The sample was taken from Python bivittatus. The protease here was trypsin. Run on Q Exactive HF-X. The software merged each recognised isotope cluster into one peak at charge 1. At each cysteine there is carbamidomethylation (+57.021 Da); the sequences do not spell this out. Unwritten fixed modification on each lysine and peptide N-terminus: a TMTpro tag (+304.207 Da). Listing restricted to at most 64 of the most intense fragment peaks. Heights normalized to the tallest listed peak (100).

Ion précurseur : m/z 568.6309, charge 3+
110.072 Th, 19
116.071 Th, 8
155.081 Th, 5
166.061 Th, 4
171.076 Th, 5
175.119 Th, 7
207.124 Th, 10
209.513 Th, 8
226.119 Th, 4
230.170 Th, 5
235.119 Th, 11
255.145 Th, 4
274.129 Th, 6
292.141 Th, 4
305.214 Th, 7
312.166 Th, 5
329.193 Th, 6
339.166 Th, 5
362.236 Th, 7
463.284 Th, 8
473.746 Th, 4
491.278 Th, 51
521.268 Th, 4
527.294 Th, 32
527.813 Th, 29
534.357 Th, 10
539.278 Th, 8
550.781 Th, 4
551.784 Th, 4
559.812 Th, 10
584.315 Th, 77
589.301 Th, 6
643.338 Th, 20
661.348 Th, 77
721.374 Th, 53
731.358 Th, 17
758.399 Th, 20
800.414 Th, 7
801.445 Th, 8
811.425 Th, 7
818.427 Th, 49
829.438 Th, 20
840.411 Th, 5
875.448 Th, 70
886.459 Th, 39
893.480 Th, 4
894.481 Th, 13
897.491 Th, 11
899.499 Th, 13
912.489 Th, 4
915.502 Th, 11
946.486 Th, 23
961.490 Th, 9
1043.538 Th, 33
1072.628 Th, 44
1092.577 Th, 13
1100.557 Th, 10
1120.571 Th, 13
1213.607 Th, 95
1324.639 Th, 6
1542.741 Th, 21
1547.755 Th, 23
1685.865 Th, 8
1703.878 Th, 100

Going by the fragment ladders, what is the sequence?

The precursor ion at m/z 568.6309 carries charge 3+, so its neutral mass is 1702.871 Da.

With water plus a proton (19.018) as the starting point, the y ladder from the C-terminus reads:
y1 175.119: +156.101 = R
y3 329.193: +154.074 = a gap that may be G + P (this step gives no order)
y5 527.294: +198.101 = a gap that may be P + T (this step gives no order)
y6 584.315: +57.021 = G
y7 721.374: +137.059 = H
y8 818.427: +97.053 = P
y9 875.448: +57.021 = G
y10 946.486: +71.038 = A
y11 1043.538: +97.052 = P
y12 1100.557: +57.019 = G
y13 1213.607: +113.050 = P(+15.99)
Difference between MH+ and the last y ion: 490.27 = a gap that may be W, or A + D, or E + G, after taking off the terminal +304.21 (this step gives no order)

b ladder as read from the N-terminus, with a proton (1.007) as the base:
b1 362.236: +361.229 = G with the terminal +304.21
b2 491.278: +129.042 = E
b 661.348: +170.070 = an unread stretch
b 758.399: +97.051 = P
b 829.438: +71.039 = A
b 886.459: +57.021 = G
b 1120.571: +234.112 = a gap that may be A + Y, or F + S, or H + P (this step gives no order)

From these steps alone: GEP[Oxidation]GPAGPHG[198.101][154.074]R.

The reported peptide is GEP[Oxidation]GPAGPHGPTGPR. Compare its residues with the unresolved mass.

PT weighs 198.100, for the gap of 198.101.
GP weighs 154.074, for the gap of 154.074.
The peptide's calculated mass is 1702.871 Da.

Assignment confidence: highly likely, 90%
Labelled peaks:
110.07	Imm-H
155.08	internal GP
171.08	internal P[Oxidation]G
175.12	y(1)+
207.12	internal PH-CO
226.12	internal GPA
235.12	internal PH
255.15	y(2)-NH3+
292.14	internal GPH
305.21	tag ion
312.17	y(3)-NH3+
329.19	y(3)+
339.17	internal P[Oxidation]GPA
362.24	b(1)+
463.28	a(2)+
473.75	y(10)++
491.28	b(2)+
527.29	y(5)+
550.78	y(12)++
551.78	b(9)-H2O++
584.32	y(6)+
589.30	b(10)++
643.34	b(4)-H2O+
661.35	b(4)+
721.37	y(7)+
758.40	b(5)+
800.41	y(8)-H2O+
801.45	a(6)+
811.43	b(6)-H2O+
818.43	y(8)+
829.44	b(6)+
875.45	y(9)+
886.46	b(7)+
946.49	y(10)+
1043.54	y(11)+
1092.58	a(9)+
1100.56	y(12)+
1120.57	b(9)+
1213.61	y(13)+
1324.64	y(14)-H2O+
1703.88	p+